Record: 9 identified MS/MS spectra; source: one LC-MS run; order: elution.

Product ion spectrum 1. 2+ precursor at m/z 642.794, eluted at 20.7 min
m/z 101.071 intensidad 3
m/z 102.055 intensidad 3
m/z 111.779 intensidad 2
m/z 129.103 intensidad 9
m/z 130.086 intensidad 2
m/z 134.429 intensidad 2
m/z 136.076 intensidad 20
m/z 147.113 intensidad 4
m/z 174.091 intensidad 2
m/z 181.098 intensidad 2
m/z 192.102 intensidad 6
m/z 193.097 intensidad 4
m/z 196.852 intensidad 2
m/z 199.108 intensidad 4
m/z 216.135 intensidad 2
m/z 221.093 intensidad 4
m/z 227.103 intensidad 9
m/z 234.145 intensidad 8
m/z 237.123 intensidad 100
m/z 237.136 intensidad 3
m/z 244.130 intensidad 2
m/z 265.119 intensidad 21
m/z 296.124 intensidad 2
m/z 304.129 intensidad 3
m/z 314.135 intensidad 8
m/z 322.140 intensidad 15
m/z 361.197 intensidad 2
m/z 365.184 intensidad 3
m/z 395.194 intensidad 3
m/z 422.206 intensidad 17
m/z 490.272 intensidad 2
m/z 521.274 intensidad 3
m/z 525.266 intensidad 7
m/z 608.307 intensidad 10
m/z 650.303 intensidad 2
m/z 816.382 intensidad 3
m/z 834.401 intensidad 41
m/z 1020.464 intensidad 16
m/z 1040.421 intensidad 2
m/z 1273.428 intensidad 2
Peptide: TYGEPESVGMSK
ID confidence: almost certain
Next best: none in contention
Molecular formula: C54H85N13O21S; Species: Mus musculus; Residues whose order the peaks leave open: T1-Y2, P5-E6
Fragment assignments: imm(E) at 102.055 | y1-H2O at 129.103 | y1-NH3 at 130.086 | imm(Y) at 136.076 | y1 at 147.113 | internal-YG-CO at 193.097 | internal-EP-CO at 199.108 | y2-H2O at 216.135 | internal-YG at 221.093 | internal-EP at 227.103 | y2 at 234.145 | a2 at 237.123 | internal-SVG at 244.130 | b2 at 265.119 | internal-PES-H2O at 296.124 | b3-H2O at 304.129 | internal-PES at 314.135 | b3 at 322.140 | y3 at 365.184 | y4 at 422.206 | y5 at 521.274 | y6 at 608.307 | y8 at 834.401 | y10 at 1020.464

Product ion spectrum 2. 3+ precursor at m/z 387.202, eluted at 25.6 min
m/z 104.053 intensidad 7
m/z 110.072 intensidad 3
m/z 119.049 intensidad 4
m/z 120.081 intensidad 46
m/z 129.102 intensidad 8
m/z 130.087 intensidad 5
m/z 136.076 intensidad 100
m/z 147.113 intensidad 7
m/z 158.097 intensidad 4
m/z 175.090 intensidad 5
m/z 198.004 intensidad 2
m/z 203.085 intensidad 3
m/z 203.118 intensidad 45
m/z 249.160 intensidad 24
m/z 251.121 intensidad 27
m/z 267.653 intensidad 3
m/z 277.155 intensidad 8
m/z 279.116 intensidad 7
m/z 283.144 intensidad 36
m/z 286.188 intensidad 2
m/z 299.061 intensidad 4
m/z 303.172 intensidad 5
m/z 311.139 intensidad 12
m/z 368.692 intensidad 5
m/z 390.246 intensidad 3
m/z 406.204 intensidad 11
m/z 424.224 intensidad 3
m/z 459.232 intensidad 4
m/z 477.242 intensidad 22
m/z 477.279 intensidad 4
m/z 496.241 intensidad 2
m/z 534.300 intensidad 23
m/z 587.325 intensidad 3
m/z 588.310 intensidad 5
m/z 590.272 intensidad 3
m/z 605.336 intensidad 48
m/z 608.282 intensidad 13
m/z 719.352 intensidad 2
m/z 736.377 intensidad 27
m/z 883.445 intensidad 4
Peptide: IYFMAGSSRK
ID confidence: almost certain
Next best: none in contention
Molecular formula: C52H82N14O14S; Species: Mus musculus; Residues whose order the peaks leave open: I1-Y2, S8-R9
Fragment assignments: imm(M) at 104.053 | imm(F) at 120.081 | y1-H2O at 129.102 | y1-NH3 at 130.087 | imm(Y) at 136.076 | y1 at 147.113 | internal-MA-CO at 175.090 | internal-MA at 203.085 | a2 at 249.160 | internal-FM-CO at 251.121 | y5++ at 267.653 | b2 at 277.155 | internal-FM at 279.116 | internal-YF-CO at 283.144 | y2-NH3 at 286.188 | y6++ at 303.172 | internal-YF at 311.139 | y7++ at 368.692 | y3 at 390.246 | b3 at 424.224 | y4 at 477.279 | y5 at 534.300 | y6-H2O at 587.325 | y6-NH3 at 588.310 | y6 at 605.336 | y7-NH3 at 719.352 | y7 at 736.377 | y8 at 883.445

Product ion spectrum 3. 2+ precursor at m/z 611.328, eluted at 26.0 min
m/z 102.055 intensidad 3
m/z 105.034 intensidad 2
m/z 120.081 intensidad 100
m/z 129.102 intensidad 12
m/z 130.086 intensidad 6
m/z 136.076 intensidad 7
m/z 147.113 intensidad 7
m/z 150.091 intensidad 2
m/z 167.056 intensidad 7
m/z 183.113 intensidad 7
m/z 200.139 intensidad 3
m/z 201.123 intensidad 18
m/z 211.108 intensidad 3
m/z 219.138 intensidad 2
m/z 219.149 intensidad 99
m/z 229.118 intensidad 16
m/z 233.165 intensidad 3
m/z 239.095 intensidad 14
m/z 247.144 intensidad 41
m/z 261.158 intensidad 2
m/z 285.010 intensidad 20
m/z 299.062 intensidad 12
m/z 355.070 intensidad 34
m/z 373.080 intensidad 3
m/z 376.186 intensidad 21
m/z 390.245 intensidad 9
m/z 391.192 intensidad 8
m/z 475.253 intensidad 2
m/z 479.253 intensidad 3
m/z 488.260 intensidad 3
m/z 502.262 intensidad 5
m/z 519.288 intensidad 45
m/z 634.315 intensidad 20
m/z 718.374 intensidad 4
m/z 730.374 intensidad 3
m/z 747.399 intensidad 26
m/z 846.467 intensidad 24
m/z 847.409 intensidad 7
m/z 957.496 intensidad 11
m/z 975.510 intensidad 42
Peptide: FVEVLDERSK
ID confidence: almost certain
Next best: none in contention
Molecular formula: C54H88N14O18; Species: Mus musculus; Residues whose order the peaks leave open: F1-V2, R8-S9
Fragment assignments: imm(E) at 102.055 | imm(F) at 120.081 | y1-H2O at 129.102 | y1-NH3 at 130.086 | y1 at 147.113 | internal-VE-CO at 201.123 | internal-VE-H2O at 211.108 | a2 at 219.149 | internal-VE at 229.118 | b2 at 247.144 | b3 at 376.186 | y3 at 390.245 | b4 at 475.253 | y8-H2O++ at 479.253 | y8++ at 488.260 | y4-NH3 at 502.262 | y4 at 519.288 | y5 at 634.315 | y6-NH3 at 730.374 | y6 at 747.399 | y7 at 846.467 | y8-H2O at 957.496 | y8 at 975.510

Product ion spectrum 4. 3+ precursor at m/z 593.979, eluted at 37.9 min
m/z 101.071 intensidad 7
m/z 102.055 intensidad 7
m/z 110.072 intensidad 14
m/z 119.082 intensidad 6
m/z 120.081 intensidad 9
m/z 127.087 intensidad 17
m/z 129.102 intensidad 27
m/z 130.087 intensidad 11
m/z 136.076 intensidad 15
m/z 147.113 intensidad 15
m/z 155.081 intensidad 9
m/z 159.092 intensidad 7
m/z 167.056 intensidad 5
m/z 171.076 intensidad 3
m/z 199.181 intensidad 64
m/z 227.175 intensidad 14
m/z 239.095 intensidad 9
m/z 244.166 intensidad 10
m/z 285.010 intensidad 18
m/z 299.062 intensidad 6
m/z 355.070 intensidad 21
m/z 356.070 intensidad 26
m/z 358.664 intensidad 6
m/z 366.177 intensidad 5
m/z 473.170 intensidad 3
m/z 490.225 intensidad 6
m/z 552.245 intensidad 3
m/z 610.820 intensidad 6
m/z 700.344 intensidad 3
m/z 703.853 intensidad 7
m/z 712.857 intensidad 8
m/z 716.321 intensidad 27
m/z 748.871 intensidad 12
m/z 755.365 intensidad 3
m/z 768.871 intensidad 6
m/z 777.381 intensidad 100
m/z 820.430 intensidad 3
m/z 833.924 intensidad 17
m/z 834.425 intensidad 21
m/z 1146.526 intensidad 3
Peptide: LLGPPRELSTPERGEE
ID confidence: highly likely
Next best: none in contention
Molecular formula: C76H126N22O27; Species: Mus musculus; Residues whose order the peaks leave open: P5-R6, E7-T10, P11-E12, R13-E16
Fragment assignments: imm(E) at 102.055 | internal-GP-CO at 127.087 | internal-GP at 155.081 | a2 at 199.181 | b2 at 227.175 | y6++ at 358.664 | y4 at 490.225 | y12++ at 700.344 | y6 at 716.321 | y13++ at 748.871 | y14-NH3++ at 768.871 | y14++ at 777.381 | y15++ at 833.924 | y15++ iso1 at 834.425 | y10 at 1146.526

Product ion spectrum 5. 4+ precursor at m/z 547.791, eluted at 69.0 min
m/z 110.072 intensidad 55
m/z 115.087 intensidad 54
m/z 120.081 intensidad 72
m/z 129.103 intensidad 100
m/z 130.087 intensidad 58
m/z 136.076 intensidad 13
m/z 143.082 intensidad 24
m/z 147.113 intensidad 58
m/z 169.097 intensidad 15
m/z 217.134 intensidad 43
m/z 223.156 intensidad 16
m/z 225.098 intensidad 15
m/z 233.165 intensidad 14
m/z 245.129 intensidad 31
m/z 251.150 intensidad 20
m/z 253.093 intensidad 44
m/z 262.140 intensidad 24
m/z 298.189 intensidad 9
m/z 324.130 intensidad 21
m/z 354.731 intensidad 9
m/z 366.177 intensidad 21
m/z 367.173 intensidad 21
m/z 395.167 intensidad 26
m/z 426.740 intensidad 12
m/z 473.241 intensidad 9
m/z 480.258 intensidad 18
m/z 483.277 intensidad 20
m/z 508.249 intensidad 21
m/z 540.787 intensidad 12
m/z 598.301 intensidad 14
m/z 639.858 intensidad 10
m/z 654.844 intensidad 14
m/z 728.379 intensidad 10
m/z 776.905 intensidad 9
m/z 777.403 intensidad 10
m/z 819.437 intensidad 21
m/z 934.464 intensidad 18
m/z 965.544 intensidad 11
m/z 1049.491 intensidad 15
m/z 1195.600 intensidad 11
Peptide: AADHLKPFLDDSTLRFVDK
ID confidence: almost certain
Next best: none in contention
Molecular formula: C99H154N26O30; Species: Mus musculus; Residues whose order the peaks leave open: D3-H4, S12-V17
Fragment assignments: imm(H) at 110.072 | a2 at 115.087 | imm(F) at 120.081 | y1-H2O at 129.103 | y1-NH3 at 130.087 | b2 at 143.082 | y1 at 147.113 | internal-PF-CO at 217.134 | internal-HL-CO at 223.156 | internal-DH-CO at 225.098 | internal-PF at 245.129 | internal-HL at 251.150 | internal-DH at 253.093 | y2 at 262.140 | internal-ADH at 324.130 | internal-DHL at 366.177 | a4 at 367.173 | b4 at 395.167 | internal-PFLD at 473.241 | a5 at 480.258 | y8++ at 483.277 | b5 at 508.249 | y9++ at 540.787 | y10++ at 598.301 | y11++ at 654.844 | y12++ at 728.379 | y13++ at 776.905 | y13++ iso1 at 777.403 | y8 at 965.544 | y10 at 1195.600

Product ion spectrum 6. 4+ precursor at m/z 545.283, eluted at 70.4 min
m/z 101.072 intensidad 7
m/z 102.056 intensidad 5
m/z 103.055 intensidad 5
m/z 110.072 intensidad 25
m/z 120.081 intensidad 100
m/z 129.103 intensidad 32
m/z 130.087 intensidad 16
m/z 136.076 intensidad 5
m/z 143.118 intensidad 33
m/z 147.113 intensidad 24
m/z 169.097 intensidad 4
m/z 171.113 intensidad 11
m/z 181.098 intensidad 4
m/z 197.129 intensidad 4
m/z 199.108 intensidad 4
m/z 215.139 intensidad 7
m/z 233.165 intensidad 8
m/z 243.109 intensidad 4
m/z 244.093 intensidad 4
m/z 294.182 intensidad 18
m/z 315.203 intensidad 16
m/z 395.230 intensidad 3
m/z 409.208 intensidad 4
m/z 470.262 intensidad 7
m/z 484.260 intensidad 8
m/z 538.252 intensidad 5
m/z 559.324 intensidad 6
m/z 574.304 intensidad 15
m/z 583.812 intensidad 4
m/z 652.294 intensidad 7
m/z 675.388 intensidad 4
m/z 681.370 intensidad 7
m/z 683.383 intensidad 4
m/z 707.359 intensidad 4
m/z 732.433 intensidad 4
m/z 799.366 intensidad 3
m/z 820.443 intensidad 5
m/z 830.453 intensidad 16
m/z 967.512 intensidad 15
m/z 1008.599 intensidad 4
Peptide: FLNRIADHPTLTFNEDFK
ID confidence: highly likely
Next best: none in contention
Molecular formula: C100H148N26O29; Species: Mus musculus; Residues whose order the peaks leave open: F1-D7, P9-T12
Fragment assignments: imm(E) at 102.056 | imm(H) at 110.072 | imm(F) at 120.081 | y1-H2O at 129.103 | y1-NH3 at 130.087 | y1 at 147.113 | internal-PT-CO at 171.113 | internal-PT-H2O at 181.098 | internal-TL-H2O at 197.129 | internal-PT at 199.108 | internal-TL at 215.139 | a2 at 233.165 | internal-NE at 244.093 | y2 at 294.182 | y3 at 409.208 | b8++ at 484.260 | y4 at 538.252 | b10-H2O++ at 574.304 | y5 at 652.294 | b12-H2O++ at 681.370 | y6 at 799.366 | b7 at 830.453 | b8 at 967.512

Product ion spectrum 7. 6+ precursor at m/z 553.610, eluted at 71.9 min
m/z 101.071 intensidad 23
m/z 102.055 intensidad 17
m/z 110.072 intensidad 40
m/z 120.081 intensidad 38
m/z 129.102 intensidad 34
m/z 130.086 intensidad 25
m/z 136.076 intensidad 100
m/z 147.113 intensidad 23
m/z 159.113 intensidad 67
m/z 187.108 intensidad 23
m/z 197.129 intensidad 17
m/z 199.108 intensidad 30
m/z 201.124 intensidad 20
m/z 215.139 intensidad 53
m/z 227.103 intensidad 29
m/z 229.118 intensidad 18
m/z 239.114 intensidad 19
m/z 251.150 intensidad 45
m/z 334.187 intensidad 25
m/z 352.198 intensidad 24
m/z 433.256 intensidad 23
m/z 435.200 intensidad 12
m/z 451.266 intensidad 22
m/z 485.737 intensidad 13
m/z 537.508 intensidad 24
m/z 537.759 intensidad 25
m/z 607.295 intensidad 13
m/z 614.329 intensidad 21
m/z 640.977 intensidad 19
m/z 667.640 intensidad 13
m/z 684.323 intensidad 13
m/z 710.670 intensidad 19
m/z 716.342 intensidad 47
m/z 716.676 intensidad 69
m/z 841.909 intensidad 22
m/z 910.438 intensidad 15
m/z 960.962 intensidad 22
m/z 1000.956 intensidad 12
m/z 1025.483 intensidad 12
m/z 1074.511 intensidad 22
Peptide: LHTVYQSVELPETHQMLRQTC(cam)RDFAEK
ID confidence: highly likely
Next best: none in contention
Molecular formula: C143H226N42O45S2; Species: Mus musculus; Residues whose order the peaks leave open: L1-H2, Q6-L10, Q15-E26
Fragment assignments: imm(Q) at 101.071 | imm(E) at 102.055 | imm(H) at 110.072 | imm(F) at 120.081 | y1-H2O at 129.102 | y1-NH3 at 130.086 | imm(Y) at 136.076 | y1 at 147.113 | internal-SV-CO at 159.113 | internal-SV at 187.108 | internal-PE-CO at 199.108 | internal-TV at 201.124 | internal-PE at 227.103 | internal-VE at 229.118 | internal-HT at 239.114 | b2 at 251.150 | b3-H2O at 334.187 | b3 at 352.198 | b4-H2O at 433.256 | b4 at 451.266 | y14+++ at 607.295 | b5 at 614.329 | y15+++ at 640.977 | y17+++ at 716.342 | y17+++ iso1 at 716.676 | y13++ at 841.909 | y14++ at 910.438 | y15++ at 960.962 | y16++ at 1025.483

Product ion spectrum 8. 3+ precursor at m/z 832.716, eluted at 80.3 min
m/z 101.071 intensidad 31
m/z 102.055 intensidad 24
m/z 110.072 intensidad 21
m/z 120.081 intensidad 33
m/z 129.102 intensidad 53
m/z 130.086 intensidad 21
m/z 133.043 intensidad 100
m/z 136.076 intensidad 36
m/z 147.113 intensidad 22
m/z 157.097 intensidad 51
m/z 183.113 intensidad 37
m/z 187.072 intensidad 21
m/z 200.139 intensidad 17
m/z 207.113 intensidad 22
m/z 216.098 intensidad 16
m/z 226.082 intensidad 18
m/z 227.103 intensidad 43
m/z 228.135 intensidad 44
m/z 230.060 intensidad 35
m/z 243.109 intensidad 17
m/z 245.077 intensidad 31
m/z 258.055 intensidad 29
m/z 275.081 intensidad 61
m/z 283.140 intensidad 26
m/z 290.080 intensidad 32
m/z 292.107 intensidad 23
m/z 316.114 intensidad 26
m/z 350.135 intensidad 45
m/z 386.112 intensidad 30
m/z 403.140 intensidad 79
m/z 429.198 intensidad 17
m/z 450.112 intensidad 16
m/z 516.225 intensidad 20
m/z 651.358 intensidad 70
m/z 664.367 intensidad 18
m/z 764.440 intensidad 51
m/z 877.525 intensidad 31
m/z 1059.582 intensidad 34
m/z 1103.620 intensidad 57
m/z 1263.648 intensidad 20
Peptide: C(cam)NQIADELC(cam)EC(cam)PELLGSGFRK
ID confidence: highly likely
Next best: none in contention
Molecular formula: C103H166N30O36S3; Species: Mus musculus; Residues whose order the peaks leave open: C1-N2, A5-E10, P12-E13, G16-R20
Fragment assignments: imm(Q) at 101.071 | imm(E) at 102.055 | imm(F) at 120.081 | y1-H2O at 129.102 | y1-NH3 at 130.086 | a1 at 133.043 | y1 at 147.113 | internal-AD at 187.072 | internal-PE at 227.103 | internal-NQ at 243.109 | internal-DE at 245.077 | b2-NH3 at 258.055 | b2 at 275.081 | internal-C(cam)E at 290.080 | internal-ADE at 316.114 | b3-NH3 at 386.112 | b3 at 403.140 | internal-IADE at 429.198 | internal-C(cam)EC(cam) at 450.112 | b4 at 516.225 | y6 at 651.358 | y7 at 764.440 | y8 at 877.525 | y10 at 1103.620 | y11 at 1263.648

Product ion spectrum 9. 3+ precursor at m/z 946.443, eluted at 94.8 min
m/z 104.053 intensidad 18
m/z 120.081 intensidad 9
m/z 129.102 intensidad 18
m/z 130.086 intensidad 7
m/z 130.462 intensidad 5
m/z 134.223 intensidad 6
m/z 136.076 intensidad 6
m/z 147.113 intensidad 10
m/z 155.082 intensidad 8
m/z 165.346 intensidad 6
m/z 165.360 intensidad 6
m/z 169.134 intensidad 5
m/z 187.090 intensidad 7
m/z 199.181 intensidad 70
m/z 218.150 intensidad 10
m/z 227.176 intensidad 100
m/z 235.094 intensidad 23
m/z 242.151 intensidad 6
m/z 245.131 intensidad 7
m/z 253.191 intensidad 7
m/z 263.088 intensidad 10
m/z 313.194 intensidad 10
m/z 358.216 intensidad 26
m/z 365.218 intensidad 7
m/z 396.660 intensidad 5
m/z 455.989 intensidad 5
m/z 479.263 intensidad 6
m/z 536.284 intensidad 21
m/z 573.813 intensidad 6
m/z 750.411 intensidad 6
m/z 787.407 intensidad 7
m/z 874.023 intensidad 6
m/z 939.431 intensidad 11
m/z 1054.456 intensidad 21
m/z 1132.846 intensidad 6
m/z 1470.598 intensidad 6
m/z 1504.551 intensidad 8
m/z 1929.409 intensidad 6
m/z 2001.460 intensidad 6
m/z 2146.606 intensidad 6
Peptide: LLMMAGIDDC(cam)YTSARGC(cam)TATLGNFAK
ID confidence: highly likely
Next best: none in contention
Molecular formula: C119H193N33O39S4; Residues whose order the peaks leave open: M4-I7, C10-A19, T20-L21
Fragment assignments: imm(M) at 104.053 | imm(F) at 120.081 | y1-H2O at 129.102 | y1-NH3 at 130.086 | imm(Y) at 136.076 | y1 at 147.113 | a2 at 199.181 | y2 at 218.150 | b2 at 227.176 | internal-MM-CO at 235.094 | internal-AGI at 242.151 | internal-LM at 245.131 | internal-MM at 263.088 | b3 at 358.216 | y3 at 365.218 | y4 at 479.263 | y5 at 536.284 | y7 at 750.411 | y17++ at 939.431 | y19++ at 1054.456

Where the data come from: The sample was sourced from Mus musculus. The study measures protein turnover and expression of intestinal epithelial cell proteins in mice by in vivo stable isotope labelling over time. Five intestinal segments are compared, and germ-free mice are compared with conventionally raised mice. Sample details: fraction: SAX fraction pH 3. The proteins were cleaved with trypsin. Peptide fragmentation: HCD.